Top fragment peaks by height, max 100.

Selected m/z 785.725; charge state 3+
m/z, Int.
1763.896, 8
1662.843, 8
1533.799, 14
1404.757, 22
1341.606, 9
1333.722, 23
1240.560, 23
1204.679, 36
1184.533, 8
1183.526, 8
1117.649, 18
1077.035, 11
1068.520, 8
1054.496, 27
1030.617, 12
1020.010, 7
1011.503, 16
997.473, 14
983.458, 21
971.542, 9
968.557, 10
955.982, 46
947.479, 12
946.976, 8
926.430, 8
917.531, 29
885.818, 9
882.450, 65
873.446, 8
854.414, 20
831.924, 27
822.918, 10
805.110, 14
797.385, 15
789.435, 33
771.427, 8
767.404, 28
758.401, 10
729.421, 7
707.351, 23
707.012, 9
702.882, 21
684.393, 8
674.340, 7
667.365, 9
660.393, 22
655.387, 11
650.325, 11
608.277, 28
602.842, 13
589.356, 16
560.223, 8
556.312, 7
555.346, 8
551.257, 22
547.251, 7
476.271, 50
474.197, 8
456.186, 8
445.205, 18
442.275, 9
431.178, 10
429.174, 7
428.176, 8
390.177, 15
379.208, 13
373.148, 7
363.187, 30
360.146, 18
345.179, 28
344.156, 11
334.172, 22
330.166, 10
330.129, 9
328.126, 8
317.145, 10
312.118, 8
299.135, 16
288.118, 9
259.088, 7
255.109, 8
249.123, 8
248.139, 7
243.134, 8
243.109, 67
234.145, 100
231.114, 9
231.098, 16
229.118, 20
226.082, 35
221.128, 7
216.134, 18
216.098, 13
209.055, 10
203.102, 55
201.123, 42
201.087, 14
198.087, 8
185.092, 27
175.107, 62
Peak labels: 175.107 [a2+]; 185.092 [b2-H2O+]; 198.087 [int(TN-H2O)]; 201.087 [int(EA)]; 201.123 [int(SL)]; 203.102 [b2+]; 216.098 [int(TN)]; 216.134 [y2-H2O+]; 221.128 [int(FT-CO)]; 231.098 [int(TE)]; 231.114 [int(FT-H2O)]; 234.145 [y2+]; 243.109 [int(NQ)]; 243.134 [int(LE)]; 249.123 [int(FT)]; 288.118 [int(AES)]; 299.135 [b3-H2O+]; 312.118 [int(EEA-H2O)]; 317.145 [b3+]; 330.129 [int(EEA)]; 330.166 [int(LES)]; 344.156 [int(TNQ)]; 345.179 [y3-H2O+]; 363.187 [y3+]; 390.177 [int(NQF)]; 428.176 [b4-NH3+]; 431.178 [int(TEEA)]; 445.205 [b4+]; 476.271 [y4+]; 589.356 [y5+]; 602.842 [y11++]; 660.393 [y6+]; 667.365 [y12++]; 702.882 [y13++]; 758.401 [y14-H2O++]; 767.404 [y14++]; 771.427 [y7-H2O+]; 789.435 [y7+]; 822.918 [y15-H2O++]; 831.924 [y15++]; 873.446 [y16-H2O++]; 882.450 [y16++]; 917.531 [y8+]; 946.976 [y17-H2O++]; 947.479 [y17-H2O++ isotope]; 955.982 [y17++]; 1011.503 [y18-NH3++]; 1020.010 [y18++]; 1030.617 [y9+]; 1068.520 [y19-NH3++]; 1077.035 [y19++]; 1117.649 [y10+]; 1204.679 [y11+]; 1333.722 [y12+]; 1404.757 [y13+]; 1533.799 [y14+]; 1662.843 [y15+]; 1763.896 [y16+]
Candidate: TTNQFTEEAESSLKEAILESK
Estimated probability: 99%
Other candidates: n/a
Mods: none; Chemical formula: C100H163N25O40; Share of listed intensity explained: 69%; Bonds covered: 18 of 20; From protein: ATP synthase subunit alpha, chloroplastic (atpA, A0T0F1); Location: 478-498; Protein's organism: Phaeodactylum tricornutum; Observed mass: 2354.153 Da

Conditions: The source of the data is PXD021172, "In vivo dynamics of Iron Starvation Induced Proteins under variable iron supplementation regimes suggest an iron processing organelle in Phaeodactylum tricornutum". Species of origin: Phaeodactylum tricornutum. Sample conditions: material: cells. The peptides come from proteins digested with trypsin. MS/MS acquired on Q Exactive Plus.